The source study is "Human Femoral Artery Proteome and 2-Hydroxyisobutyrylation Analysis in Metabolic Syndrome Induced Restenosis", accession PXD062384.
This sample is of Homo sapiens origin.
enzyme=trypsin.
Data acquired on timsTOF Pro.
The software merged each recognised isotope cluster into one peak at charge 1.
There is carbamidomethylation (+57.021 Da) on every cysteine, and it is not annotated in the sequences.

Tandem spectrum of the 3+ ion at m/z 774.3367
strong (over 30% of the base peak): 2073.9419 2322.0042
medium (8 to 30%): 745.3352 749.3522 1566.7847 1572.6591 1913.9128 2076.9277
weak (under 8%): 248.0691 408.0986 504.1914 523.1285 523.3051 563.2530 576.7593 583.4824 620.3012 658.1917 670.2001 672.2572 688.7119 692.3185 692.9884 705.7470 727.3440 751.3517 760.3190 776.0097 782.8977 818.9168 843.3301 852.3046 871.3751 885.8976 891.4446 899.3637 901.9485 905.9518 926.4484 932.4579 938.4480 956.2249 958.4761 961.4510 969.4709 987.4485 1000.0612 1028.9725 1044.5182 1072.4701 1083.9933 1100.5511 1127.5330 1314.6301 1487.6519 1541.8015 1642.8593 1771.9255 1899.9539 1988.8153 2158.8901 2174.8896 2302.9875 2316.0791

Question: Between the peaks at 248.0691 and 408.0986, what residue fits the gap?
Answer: A gap of 160.0295 fits cysteine (C) with carbamidomethylation, residue mass 160.0306.

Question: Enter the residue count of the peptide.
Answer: Residues: 19.

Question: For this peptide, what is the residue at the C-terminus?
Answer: Lysine, K.

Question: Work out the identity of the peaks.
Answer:
248.0691	b2
408.0986	b3
504.1914	b8++
523.1285	b4
749.3522	y6
782.8977	y13++
852.3046	b7-H2O
891.4446	y15-NH3++
987.4485	y8
1028.9725	y17-NH3++
1100.5511	y9
1314.6301	y11
1572.6591	b13
1913.9128	y16
1988.8153	b16
2073.9419	y17
2174.8896	b18

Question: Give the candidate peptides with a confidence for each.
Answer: SCCDYALHVDITHWN[+0.9840]DSVK
Conf.: 0.85

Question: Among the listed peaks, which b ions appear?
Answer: b2, b3, b4, b8, b13, b16 and b18.

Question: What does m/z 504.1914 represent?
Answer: Ion: b8++. m/z: 504.1914. Corresponds to the first 8 residues (SCCDYALH), charge 2+.

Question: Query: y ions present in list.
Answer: y6, y8, y9, y11, y13, y16 and y17.

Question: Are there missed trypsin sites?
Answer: Missed sites: 0.